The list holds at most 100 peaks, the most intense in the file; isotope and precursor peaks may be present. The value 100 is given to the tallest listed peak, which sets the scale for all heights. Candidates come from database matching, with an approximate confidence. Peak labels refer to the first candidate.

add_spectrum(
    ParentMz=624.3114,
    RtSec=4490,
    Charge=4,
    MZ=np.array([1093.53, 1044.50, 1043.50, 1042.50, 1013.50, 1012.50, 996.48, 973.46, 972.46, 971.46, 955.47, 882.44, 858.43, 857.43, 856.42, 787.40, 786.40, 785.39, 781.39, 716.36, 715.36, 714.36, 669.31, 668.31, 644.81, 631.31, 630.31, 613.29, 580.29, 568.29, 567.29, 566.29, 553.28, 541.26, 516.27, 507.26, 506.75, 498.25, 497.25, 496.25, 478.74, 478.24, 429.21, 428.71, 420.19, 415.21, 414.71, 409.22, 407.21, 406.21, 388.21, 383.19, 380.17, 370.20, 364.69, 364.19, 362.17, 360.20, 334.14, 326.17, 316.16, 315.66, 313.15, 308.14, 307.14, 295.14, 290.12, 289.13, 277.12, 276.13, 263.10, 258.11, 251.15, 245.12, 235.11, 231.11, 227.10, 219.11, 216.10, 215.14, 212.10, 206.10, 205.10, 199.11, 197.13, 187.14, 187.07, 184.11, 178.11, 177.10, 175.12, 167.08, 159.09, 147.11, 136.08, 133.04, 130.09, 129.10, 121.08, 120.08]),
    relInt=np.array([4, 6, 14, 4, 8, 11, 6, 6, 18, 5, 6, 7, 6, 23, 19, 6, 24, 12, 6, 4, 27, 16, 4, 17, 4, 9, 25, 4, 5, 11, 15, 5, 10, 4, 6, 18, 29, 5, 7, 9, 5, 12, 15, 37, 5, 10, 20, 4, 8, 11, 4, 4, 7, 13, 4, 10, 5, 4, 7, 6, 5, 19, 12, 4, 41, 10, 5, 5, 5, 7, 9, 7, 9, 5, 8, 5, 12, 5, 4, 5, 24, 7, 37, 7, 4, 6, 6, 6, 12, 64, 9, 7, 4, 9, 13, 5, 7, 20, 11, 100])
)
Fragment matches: 147.11 = y1, 307.14 = y2, 406.21 = y3, 553.28 = y4, 668.31 = y5, 781.39 = y6, 882.44 = y7, 996.48 = y8, 1093.53 = y9, 786.40 = y20³⁺, 251.15 = b2, 388.21 = b3, 516.27 = b4, 630.31 = b5, 315.66 = b5²⁺, 364.19 = b6²⁺, 428.71 = b7²⁺, 955.47 = b8, 478.24 = b8²⁺, 1012.50 = b9, 506.75 = b9²⁺, 580.29 = b10²⁺, 644.81 = b11²⁺, 129.10 = y1-H2O, 130.09 = y1-NH3, 289.13 = y2-H2O, 290.12 = y2-NH3, 370.20 = b3-H2O, 613.29 = b5-NH3, 420.19 = b7-NH3²⁺, 184.11 = NP-CO internal, 187.14 = TI-CO internal, 197.13 = TI-H2O internal, 199.11 = PE-CO internal, 212.10 = NP internal, 215.14 = TI internal, 216.10 = NT internal, 227.10 = PE internal, 235.11 = DF-CO internal, 263.10 = DF internal, 295.14 = PNT-H2O internal, 313.15 = PNT internal, 326.17 = PEV internal, 334.14 = GFE internal, 362.17 = DFV internal, 380.17 = HQN internal, 383.19 = PEVG internal, 541.26 = PNTID internal, 120.08 = Imm-F, 133.04 = Imm-C(cam), 121.08 = Imm-F+i, 308.14 = y2+i, 316.16 = b5²⁺+i, 364.69 = b6²⁺+i, 429.21 = b7²⁺+i, 478.74 = b8²⁺+i, 507.26 = b9²⁺+i, 631.31 = b5+i, 669.31 = y5+i, 1013.50 = b9+i
Leading candidate: HLHQNPEVGFELPNTIDFVC(cam)K - 99%
Calculated mass: 2493.2111 Da; Bonds covered: 20 of 20; Measured neutral mass: 2493.216 Da
Probable second peptide in the scan: GFADAAFASFSR (2+), giving 175.12 = y1, 205.10 = b2, 276.13 = b3, 409.22 = y3, 496.25 = y4, 567.29 = y5, 714.36 = y6, 785.39 = y7, 971.46 = y9, 1042.50 = y10

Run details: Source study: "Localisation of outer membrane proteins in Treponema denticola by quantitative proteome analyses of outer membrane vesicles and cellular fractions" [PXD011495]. Organism(s): Treponema denticola ATCC 35405. Sample conditions: strain: ATCC 35405. Cleaved with trypsin. The mass spectrometer used was Q Exactive, with HCD as the fragmentation method.